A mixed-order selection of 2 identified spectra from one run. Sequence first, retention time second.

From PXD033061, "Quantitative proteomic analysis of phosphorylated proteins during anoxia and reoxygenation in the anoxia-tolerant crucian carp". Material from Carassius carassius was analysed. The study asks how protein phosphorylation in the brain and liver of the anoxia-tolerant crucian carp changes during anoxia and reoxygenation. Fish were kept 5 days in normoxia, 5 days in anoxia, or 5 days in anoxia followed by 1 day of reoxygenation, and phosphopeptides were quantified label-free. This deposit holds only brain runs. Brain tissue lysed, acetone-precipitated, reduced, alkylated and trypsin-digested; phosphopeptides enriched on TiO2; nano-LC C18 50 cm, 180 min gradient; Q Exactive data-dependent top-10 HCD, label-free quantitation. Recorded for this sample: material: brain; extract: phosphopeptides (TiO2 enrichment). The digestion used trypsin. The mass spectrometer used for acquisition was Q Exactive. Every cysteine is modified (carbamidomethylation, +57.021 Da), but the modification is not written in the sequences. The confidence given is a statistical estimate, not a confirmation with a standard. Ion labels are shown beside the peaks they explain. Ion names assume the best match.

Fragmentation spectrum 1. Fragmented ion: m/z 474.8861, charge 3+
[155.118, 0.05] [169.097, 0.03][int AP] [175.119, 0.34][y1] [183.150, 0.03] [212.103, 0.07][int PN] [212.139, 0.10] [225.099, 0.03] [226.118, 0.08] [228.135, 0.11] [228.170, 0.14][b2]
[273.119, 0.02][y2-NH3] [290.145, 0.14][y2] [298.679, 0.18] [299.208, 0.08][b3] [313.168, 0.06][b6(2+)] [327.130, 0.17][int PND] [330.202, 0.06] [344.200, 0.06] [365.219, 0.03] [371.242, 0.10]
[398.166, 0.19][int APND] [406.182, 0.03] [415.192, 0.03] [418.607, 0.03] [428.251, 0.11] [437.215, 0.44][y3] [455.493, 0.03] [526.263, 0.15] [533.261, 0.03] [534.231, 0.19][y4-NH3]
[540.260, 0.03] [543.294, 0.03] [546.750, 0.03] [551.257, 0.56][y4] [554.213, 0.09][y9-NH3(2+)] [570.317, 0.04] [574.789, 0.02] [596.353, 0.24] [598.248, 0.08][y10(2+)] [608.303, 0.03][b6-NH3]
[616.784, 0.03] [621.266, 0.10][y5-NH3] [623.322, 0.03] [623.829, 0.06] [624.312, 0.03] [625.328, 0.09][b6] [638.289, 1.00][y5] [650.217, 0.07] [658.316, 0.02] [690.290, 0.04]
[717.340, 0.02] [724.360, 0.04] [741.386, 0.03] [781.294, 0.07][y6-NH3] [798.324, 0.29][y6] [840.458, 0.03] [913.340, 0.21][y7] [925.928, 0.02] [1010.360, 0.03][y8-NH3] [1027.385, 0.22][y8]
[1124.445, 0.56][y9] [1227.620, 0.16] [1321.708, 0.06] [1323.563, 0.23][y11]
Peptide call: VKAPNDCSNFDR
Estimated confidence: 0.99
Alternatives: none
Eluted at 18.3 min

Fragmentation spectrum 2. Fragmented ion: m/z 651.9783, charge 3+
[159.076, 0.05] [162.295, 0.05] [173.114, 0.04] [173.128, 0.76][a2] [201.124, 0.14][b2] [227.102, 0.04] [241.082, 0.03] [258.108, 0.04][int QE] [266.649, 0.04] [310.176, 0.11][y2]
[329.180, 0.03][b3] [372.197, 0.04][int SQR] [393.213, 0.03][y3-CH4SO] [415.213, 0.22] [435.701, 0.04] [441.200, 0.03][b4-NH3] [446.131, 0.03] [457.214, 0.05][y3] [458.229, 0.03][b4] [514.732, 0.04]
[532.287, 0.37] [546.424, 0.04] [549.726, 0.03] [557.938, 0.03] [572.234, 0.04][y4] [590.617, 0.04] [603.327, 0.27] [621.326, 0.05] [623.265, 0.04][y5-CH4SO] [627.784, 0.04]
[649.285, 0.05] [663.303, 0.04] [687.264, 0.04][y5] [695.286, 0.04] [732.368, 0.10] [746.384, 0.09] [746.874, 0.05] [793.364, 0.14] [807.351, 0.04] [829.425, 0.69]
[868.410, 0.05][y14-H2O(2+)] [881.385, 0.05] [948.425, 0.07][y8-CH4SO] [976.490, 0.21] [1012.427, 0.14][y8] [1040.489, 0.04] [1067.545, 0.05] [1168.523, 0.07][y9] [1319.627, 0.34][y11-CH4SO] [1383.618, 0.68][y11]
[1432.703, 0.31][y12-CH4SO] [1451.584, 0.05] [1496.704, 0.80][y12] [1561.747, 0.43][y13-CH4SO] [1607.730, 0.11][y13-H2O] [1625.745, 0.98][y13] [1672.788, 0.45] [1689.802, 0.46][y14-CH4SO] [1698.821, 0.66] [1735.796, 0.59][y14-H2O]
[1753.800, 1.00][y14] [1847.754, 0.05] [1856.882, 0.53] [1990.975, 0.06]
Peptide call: SLQELSQRPLDDDM(ox)YK
Estimated confidence: 0.99
Alternatives: none
Eluted at 60.2 min